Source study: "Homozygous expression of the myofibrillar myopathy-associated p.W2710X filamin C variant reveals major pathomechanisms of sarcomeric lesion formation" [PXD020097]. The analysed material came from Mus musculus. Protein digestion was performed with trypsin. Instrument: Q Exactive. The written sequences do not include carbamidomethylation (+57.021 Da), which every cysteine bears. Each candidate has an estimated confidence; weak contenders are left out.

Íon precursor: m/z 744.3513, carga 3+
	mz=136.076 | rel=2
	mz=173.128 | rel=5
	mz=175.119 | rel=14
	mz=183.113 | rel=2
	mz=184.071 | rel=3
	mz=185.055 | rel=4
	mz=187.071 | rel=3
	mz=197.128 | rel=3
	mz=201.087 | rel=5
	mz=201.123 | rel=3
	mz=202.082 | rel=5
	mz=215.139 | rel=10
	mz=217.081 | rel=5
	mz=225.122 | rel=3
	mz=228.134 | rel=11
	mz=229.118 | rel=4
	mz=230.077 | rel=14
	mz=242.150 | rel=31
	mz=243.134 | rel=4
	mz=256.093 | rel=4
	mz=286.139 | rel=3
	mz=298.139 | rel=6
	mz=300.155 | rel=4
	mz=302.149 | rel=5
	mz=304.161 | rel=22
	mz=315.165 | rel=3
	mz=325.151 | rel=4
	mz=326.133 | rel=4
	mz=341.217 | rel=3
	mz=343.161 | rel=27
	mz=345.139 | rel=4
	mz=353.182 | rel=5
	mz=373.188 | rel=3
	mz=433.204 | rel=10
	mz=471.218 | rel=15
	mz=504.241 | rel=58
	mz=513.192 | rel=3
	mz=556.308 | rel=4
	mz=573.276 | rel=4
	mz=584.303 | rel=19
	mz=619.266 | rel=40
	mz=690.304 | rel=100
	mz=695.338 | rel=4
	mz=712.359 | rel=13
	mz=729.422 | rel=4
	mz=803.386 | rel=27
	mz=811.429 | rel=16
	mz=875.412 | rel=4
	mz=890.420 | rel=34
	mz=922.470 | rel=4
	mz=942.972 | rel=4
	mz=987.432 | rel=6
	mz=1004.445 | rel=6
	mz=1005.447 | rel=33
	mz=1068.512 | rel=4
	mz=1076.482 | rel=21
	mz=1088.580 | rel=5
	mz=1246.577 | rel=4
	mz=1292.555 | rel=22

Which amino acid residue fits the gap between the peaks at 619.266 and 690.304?
The gap is 71.038, which matches alanine (A), residue mass 71.037.

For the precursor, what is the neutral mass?
A neutral mass of 2230.032 Da follows from (m/z − 1.00728) × 3.

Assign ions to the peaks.
175.119,y1 +R
304.161,y2 +E
433.204,y3 +E
504.241,y4 +A
619.266,y5 +D
690.304,y6 +A
803.386,y7 +L
890.420,y8 +S
1005.447,y9 +D
1076.482,y10 +A
1292.555,y12 +SE
230.077,b2 +ND
343.161,b3 +L
471.218,b4 +Q
584.303,b5 +L
712.359,b6 +Q
811.429,b7 +V
987.432,y9-H2O
325.151,b3-H2O
326.133,b3-NH3
695.338,b6-NH3
922.470,b8-NH3
202.082,a2
315.165,a3
556.308,a5
173.128,internal SL-CO
183.113,internal SL-H2O
187.071,internal AD
201.087,internal EA
201.123,internal SL
217.081,internal SE
228.134,internal QV
229.118,internal DL
242.150,internal LQ
300.155,internal LAD
341.217,internal LQV
345.139,internal QSE

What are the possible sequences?
#1 NDLQLQVQSEADSLADAEER	99%

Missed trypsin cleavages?
There are none.

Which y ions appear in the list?
y1, y2, y3, y4, y5, y6, y7, y8, y9, y10 and y12.